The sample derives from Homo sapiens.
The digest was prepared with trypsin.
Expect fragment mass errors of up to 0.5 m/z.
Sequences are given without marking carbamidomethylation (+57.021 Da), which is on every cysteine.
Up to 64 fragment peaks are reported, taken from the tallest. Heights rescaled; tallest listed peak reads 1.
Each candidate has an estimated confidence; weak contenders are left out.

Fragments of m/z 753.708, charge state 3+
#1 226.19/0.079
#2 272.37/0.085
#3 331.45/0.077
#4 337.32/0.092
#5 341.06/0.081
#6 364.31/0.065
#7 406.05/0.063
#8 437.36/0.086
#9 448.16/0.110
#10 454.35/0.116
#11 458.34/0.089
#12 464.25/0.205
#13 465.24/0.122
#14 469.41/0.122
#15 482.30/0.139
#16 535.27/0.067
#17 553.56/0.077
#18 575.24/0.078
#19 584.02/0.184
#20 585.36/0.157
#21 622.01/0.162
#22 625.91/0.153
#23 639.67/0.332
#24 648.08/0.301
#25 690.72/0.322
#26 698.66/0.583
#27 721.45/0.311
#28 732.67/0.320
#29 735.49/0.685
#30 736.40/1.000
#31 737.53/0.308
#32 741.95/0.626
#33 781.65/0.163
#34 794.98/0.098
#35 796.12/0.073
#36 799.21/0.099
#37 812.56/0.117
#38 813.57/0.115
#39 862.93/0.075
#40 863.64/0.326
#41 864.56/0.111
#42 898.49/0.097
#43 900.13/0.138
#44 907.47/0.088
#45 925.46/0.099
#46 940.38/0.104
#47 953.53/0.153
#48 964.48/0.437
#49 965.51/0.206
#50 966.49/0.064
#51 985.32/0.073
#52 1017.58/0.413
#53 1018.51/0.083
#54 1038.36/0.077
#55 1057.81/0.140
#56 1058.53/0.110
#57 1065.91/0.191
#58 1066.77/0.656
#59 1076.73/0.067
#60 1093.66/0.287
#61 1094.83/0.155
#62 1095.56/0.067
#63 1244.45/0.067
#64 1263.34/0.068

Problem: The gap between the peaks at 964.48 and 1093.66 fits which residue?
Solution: Difference 129.18, in line with glutamate (E) (residue mass 129.04).

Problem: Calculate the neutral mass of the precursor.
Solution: From (m/z − 1.00728) × 3 we get 2258.102 Da.

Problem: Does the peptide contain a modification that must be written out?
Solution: Nope.

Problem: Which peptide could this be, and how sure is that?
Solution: KPENTQPENKETISQATSEK [0.99]

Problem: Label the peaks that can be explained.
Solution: 226.19 = b2; 337.32 = b3-H2O; 464.25 = y4; 469.41 = b4; 535.27 = y5; 553.56 = b5-NH3; 584.02 = b10++; 639.67 = b11-H2O++; 698.66 = b6 or b12++; 732.67 = y13++; 781.65 = y14++; 799.21 = b14++; 862.93 = b15++; 863.64 = y8; 864.56 = y8 isotope; 898.49 = b16++; 907.47 = b8-NH3; 964.48 = y9; 965.51 = y9 isotope; 1017.58 = y18++; 1038.36 = b9; 1076.73 = y10-NH3; 1093.66 = y10; 1094.83 = y10 isotope